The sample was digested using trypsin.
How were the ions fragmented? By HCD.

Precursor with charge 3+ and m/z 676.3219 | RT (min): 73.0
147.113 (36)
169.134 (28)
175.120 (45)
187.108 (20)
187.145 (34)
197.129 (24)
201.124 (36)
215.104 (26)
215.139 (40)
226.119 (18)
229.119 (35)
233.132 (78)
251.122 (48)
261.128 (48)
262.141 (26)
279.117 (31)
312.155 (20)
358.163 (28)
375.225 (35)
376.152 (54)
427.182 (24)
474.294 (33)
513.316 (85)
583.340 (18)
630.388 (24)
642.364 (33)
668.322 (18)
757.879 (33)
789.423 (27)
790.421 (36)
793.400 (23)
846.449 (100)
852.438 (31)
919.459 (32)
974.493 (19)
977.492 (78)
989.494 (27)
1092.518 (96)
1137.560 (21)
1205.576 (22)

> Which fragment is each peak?
  147.113 y1
  251.122 a2
  262.141 y2
  279.117 b2
  358.163 int VEE
  375.225 y3
  474.294 y4
  630.388 y6
  790.421 y7
  919.459 y8
  1205.576 y11

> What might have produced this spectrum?
  MFVEEVSTGQEC[Carbamidomethyl]GVVLDK: 0.99

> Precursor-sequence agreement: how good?
Theoretical m/z 676.3202; mass error +2.5 ppm.